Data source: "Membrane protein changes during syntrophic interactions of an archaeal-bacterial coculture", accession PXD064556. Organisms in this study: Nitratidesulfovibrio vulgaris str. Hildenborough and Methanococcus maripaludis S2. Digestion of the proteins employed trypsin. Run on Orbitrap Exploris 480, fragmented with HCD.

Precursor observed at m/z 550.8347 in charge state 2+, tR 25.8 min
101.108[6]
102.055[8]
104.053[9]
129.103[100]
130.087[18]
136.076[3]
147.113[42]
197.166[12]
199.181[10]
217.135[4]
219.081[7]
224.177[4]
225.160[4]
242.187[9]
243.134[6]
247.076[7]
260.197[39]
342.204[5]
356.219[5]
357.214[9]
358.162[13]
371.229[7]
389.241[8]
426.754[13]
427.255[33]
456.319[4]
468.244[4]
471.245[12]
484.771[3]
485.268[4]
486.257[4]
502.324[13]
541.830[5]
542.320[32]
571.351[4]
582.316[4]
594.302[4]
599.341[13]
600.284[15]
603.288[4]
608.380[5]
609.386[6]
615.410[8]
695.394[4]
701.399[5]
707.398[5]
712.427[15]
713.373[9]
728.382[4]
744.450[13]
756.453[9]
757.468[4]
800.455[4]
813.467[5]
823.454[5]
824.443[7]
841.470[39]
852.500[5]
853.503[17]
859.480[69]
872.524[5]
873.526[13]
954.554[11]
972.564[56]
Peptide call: KLDEILEIK
Confidence in the match: 50%
Runners-up: KLDEILELK, probability 50%
I/L variants: identical fragment masses.
Assigned peaks, assuming the first:
101.108 a1
102.055 E immonium
129.103 y1-H2O
130.087 y1-NH3
147.113 y1
224.177 b2-H2O
225.160 b2-NH3
242.187 b2
243.134 internal EI
260.197 y2
356.219 internal EIL
357.214 b3
358.162 internal LDE
371.229 y3-H2O
389.241 y3
468.244 b4-H2O
471.245 internal LDEI
486.257 b4
502.324 y4
541.830 p-H2O 2+
542.320 p-NH3 2+
571.351 a5
582.316 b5-NH3
599.341 b5
615.410 y5
695.394 b6-NH3
712.427 b6
744.450 y6
823.454 b7-H2O
824.443 b7-NH3
841.470 b7
859.480 y7
954.554 b8
972.564 y8